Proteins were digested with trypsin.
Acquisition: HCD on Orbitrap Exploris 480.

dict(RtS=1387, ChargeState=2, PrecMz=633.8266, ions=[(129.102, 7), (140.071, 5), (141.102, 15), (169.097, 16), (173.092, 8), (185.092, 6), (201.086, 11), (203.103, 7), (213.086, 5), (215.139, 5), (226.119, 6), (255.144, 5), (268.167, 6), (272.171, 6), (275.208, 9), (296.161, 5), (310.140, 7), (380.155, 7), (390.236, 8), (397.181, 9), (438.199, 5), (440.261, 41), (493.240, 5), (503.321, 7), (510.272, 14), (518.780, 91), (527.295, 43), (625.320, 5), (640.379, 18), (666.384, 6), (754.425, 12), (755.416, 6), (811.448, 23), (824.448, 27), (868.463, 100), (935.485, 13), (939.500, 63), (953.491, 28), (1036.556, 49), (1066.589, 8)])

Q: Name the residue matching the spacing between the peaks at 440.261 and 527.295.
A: Subtraction gives 87.034, which matches the residue mass of serine (S) (87.032).

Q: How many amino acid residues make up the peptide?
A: Number of residues: 13.

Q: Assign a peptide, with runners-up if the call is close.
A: ETPAGGNLSPAPR, 0.99

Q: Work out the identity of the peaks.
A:
y9 868.463
y11++ 518.780
y10 939.500
y11 1036.556
y5 527.295
y4 440.261
y8 811.448
y6 640.379
PA internal 169.097
PA-CO internal 141.102
y5-NH3 510.272
y7 754.425
PAGGN internal 397.181
b3-H2O 310.140
a2 203.103
PAG internal 226.119
SP internal 185.092
y2 272.171
b5-H2O 438.199
y2-NH3 255.144
b2-H2O 213.086

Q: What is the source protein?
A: Protein PRRC2A (Prrc2a, Q6MG48), residues 999 to 1011; the same sequence is also encoded elsewhere (other genes: 1).

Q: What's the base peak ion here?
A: Ion y9 is the peak at m/z 868.463: the last 9 residues (GGNLSPAPR), charge 1+.